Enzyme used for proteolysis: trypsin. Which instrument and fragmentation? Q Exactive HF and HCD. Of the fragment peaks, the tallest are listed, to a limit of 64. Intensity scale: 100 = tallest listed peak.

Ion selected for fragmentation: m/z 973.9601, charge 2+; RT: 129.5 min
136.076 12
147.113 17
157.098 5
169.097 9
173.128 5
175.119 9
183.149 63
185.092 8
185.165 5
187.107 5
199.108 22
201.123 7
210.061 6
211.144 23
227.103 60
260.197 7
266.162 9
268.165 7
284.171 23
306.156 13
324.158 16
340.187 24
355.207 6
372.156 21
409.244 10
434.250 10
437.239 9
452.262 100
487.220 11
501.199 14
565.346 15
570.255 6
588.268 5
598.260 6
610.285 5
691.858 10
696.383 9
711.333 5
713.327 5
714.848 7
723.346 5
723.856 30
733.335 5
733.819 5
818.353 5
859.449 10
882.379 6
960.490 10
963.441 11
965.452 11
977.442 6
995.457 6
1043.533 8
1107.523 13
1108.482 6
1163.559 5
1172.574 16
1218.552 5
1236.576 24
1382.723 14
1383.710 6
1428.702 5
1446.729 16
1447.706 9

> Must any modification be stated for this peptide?
Yes, the peptide bears cyclisation to pyroglutamate on the N-terminus and oxidation on M8.

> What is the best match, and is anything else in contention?
[-17.0265]-QYPEPIEM[+15.9949]TYMLPAHK - 99%

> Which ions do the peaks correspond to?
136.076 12 immonium Y
147.113 17 y_1
157.098 5 ?
169.097 9 int PA
173.128 5 ?
175.119 9 ?
183.149 63 int PI-CO
185.092 8 ?
185.165 5 ?
187.107 5 ?
199.108 22 int PE-CO
201.123 7 ?
210.061 6 ?
211.144 23 int PI
227.103 60 int PE
260.197 7 ?
266.162 9 y_2-H2O
268.165 7 ?
284.171 23 y_2
306.156 13 int PAH
324.158 16 int PEP
340.187 24 int EPI
355.207 6 y_3
372.156 21 b_3
409.244 10 ?
434.250 10 y_4-H2O
437.239 9 int PEPI
452.262 100 y_4
487.220 11 int YPEP
501.199 14 b_4
565.346 15 y_5
570.255 6 a_5
588.268 5 int PIEM[+15.9949]T
598.260 6 b_5
610.285 5 y_10-NH3++
691.858 10 y_12-CH4SO++
696.383 9 y_6
711.333 5 b_6
713.327 5 ?
714.848 7 y_12-H2O++
723.346 5 ?
723.856 30 y_12++
733.335 5 ?
733.819 5 ?
818.353 5 ?
859.449 10 y_7
882.379 6 ?
960.490 10 y_8
963.441 11 ?
965.452 11 p-NH3++
977.442 6 ?
995.457 6 ?
1043.533 8 y_9-CH4SO
1107.523 13 y_9
1108.482 6 ?
1163.559 5 ?
1172.574 16 y_10-CH4SO
1218.552 5 y_10-H2O
1236.576 24 y_10
1382.723 14 ?
1383.710 6 ?
1428.702 5 y_12-H2O
1446.729 16 y_12
1447.706 9 ?

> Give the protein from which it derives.
Vitellogenin-6 (vit-6, P18948, Caenorhabditis elegans), residues 990 to 1005.

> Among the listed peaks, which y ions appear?
y1, y2, y3, y4, y5, y6, y7, y8, y9, y10 and y12.